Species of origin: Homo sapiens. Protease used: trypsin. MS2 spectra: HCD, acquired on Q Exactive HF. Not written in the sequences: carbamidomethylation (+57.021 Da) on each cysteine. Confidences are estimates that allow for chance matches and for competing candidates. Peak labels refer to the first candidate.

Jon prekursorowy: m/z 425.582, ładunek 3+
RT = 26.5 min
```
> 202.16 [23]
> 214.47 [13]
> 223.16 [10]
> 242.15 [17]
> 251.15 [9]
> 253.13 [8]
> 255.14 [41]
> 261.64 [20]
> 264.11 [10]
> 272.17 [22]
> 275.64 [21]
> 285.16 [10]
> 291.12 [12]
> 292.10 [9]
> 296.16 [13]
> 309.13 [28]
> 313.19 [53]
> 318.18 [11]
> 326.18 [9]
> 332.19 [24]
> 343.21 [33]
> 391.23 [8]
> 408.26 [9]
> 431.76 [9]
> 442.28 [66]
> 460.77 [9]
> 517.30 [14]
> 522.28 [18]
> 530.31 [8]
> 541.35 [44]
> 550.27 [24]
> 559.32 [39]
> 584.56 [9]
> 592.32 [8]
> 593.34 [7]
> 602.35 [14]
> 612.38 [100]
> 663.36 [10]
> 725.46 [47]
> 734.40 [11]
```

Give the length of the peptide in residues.
12 residues.

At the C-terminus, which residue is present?
Arginine (R).

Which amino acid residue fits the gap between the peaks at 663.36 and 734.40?
A residue mass of 71.04, that of alanine (A), matches the observed gap of 71.04.

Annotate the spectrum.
[(272.17, "y2 +PR"), (343.21, "y3 +A"), (442.28, "y4 +V"), (541.35, "y5 +V"), (612.38, "y6 +A"), (725.46, "y7 +L"), (431.76, "y8 2+ +H"), (517.30, "y10 2+ +NG"), (602.35, "y11 2+ +K(ac)"), (242.15, "b2 +AK(ac)"), (550.27, "b5 +NGH"), (275.64, "b5 2+"), (663.36, "b6 +L"), (332.19, "b6 2+"), (734.40, "b7 +A"), (255.14, "y2-NH3"), (326.18, "y3-NH3"), (522.28, "a5"), (223.16, "internal HL-CO"), (251.15, "internal HL"), (285.16, "internal K(ac)N"), (309.13, "internal NGH")]

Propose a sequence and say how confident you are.
AK(ac)NGHLAVVAPR, secure

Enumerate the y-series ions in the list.
y2, y3, y4, y5, y6, y7, y8, y10 and y11.